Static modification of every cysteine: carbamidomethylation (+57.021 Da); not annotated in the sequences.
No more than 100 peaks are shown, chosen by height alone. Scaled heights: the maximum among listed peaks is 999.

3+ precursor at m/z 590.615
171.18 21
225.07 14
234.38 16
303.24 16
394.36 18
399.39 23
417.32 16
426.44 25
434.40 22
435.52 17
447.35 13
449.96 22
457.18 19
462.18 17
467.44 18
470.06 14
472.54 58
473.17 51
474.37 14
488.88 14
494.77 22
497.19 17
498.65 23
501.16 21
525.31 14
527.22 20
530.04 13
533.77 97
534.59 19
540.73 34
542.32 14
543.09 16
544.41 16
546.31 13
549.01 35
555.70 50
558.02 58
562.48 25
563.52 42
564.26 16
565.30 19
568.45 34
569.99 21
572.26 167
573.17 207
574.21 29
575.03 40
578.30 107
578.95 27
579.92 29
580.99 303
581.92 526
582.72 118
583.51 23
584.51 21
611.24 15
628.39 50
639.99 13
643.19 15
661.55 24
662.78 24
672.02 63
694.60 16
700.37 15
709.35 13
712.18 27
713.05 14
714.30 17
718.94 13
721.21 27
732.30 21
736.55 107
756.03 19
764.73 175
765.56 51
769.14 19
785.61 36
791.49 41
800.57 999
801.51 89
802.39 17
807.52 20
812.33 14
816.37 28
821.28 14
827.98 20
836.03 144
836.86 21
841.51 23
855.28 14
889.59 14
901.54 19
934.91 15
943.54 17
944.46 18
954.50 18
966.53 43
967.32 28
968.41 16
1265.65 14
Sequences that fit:
1. VAAGESGEDLGGDQIHSK | 99%
Calculated monoisotopic mass: 1768.8228 Da
Bonds covered: 10 of 17
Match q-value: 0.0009
Protein match: phospholipid:diacylglycerol acyltransferase (KP509_22G014900, A0A8T2S3S7)
Location: 721-738
Order taken from the database: E8-D9, G11-D13, Q14-K18
Ions assigned: [(171.18, "b2"), (572.26, "b7"), (579.92, "b13++"), (628.39, "y12++"), (672.02, "y13++"), (736.55, "y14++"), (764.73, "y15++"), (800.57, "y16++"), (816.37, "b9"), (836.03, "y17++"), (841.51, "y8")]

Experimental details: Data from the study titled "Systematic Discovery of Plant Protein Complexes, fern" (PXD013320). The origin of the sample is Ceratopteris richardii. Conditions of this sample: run type: fraction series; material: frond extract; extract: native extract, size exclusion chromatography. enzyme=trypsin. The mass spectrometer was Orbitrap Fusion. Fragments were measured at unit resolution, so match them within 0.5 m/z.